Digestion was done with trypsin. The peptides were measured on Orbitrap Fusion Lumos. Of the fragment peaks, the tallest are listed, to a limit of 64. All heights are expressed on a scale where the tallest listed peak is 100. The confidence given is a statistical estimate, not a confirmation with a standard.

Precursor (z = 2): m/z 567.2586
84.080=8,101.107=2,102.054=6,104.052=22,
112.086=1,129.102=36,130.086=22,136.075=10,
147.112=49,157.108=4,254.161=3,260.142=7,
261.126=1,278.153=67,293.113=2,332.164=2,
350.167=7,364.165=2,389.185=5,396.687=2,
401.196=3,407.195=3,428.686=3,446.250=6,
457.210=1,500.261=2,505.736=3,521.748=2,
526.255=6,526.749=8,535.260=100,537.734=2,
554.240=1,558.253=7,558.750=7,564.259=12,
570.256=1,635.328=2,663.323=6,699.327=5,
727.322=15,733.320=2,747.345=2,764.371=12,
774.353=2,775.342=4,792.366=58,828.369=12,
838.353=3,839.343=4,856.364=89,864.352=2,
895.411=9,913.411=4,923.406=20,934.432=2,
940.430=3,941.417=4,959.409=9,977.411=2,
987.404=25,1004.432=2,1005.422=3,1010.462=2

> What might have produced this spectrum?
RPM(ox)YYEMK
ID confidence: almost certain

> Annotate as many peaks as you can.
immonium K-NH3 at 84.080, immonium K at 101.107, immonium E at 102.054, immonium M at 104.052, immonium R-NH3 at 112.086, y1-H2O at 129.102, y1-NH3 at 130.086, immonium Y at 136.075, y1 at 147.112, b2 at 254.161, y2-H2O at 260.142, y2-NH3 at 261.126, y2 at 278.153, int. YE at 293.113, b5++ at 364.165, y3-H2O at 389.185, b3 at 401.196, y3 at 407.195, b6++ at 428.686, b4-CH4SO at 500.261, p-CH4SO++ at 535.260, p-H2O++ at 558.253, p-NH3++ at 558.750, b4 at 564.259, y4 at 570.256, b5-CH4SO at 663.323, a5 at 699.327, b5 at 727.322, y5 at 733.320, b6-CH4SO at 792.366, a6 at 828.369, b6-H2O at 838.353, b6-NH3 at 839.343, b6 at 856.364, y7-CH4SO at 913.411, b7-CH4SO at 923.406, a7 at 959.409, y7 at 977.411, b7 at 987.404